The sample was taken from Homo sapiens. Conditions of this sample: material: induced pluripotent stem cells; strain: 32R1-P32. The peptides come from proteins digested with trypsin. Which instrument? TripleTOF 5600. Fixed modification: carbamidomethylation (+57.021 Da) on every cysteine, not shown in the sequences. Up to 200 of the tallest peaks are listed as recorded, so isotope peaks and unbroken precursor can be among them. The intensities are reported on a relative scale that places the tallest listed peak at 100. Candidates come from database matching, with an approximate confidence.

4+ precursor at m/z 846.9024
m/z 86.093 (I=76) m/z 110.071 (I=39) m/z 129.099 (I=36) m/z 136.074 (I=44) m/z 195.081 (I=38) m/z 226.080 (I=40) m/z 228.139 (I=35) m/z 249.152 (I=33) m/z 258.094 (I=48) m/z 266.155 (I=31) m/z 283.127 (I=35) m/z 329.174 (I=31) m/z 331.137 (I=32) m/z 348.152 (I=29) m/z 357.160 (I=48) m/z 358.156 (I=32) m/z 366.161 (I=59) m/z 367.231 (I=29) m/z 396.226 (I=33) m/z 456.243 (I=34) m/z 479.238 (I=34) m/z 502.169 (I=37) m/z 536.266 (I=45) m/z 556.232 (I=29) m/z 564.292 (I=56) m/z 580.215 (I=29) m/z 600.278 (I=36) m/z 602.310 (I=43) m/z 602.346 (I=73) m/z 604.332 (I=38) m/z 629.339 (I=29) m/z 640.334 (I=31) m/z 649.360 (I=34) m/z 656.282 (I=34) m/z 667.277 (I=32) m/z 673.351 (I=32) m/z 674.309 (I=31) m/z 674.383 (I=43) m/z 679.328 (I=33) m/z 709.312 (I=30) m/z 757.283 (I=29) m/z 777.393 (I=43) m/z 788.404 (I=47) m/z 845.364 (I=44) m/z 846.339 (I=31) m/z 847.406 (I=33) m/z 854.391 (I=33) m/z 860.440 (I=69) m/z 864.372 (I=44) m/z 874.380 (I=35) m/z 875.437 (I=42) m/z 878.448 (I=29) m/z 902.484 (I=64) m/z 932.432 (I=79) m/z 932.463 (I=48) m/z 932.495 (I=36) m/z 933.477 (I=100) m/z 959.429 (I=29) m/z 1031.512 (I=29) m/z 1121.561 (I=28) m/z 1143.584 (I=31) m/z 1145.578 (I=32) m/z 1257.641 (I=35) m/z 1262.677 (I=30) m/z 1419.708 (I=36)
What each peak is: 136.07 Imm-Y, 367.23 b4, 602.35 y5, 788.40 y7, 875.44 y8, 932.46 y9, 1031.51 y10, 1143.58 b12, 1419.71 b14
ID: VGLPIGQGGFGCIYLADMNSSESVGSDAPCVVK
Confidence in the match: 60%
Other possibilities: none close